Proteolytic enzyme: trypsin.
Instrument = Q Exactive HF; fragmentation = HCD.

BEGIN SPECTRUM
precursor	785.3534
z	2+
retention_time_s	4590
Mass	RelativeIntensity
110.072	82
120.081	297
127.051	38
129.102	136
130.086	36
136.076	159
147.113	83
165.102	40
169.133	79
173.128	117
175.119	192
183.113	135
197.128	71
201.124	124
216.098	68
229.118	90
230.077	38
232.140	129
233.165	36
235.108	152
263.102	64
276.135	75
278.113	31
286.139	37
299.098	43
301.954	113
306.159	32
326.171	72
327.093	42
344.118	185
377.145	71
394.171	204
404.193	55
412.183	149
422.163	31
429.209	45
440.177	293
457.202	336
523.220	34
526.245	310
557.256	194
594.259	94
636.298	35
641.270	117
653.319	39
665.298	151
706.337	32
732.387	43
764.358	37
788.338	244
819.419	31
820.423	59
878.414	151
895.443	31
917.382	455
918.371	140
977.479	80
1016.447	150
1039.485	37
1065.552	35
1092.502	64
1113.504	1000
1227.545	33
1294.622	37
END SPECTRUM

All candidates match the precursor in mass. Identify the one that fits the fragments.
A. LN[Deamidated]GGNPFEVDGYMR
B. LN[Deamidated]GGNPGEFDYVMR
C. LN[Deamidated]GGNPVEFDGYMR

C
b and y ion matches: 11 for A, 9 for B and 14 for C.

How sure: confident, 98%
Annotation: 120.081 immonium F, 136.076 immonium Y, 169.133 internal PV-CO, 175.119 y(1), 197.128 internal PV, 201.124 a(2), 229.118 b(2), 230.077 internal N[Deamidated]GG, 235.108 internal FD-CO, 263.102 internal FD, 286.139 b(3), 306.159 y(2), 326.171 internal PVE, 344.118 internal N[Deamidated]GGN, 429.209 a(5), 440.177 b(5)-NH3, 457.202 b(5), 526.245 y(4), 557.256 y(9)^2, 636.298 b(7)-NH3, 641.270 y(5), 653.319 b(7), 764.358 b(8)-H2O, 788.338 y(6), 917.382 y(7), 1016.447 y(8), 1113.504 y(9), 1227.545 y(10)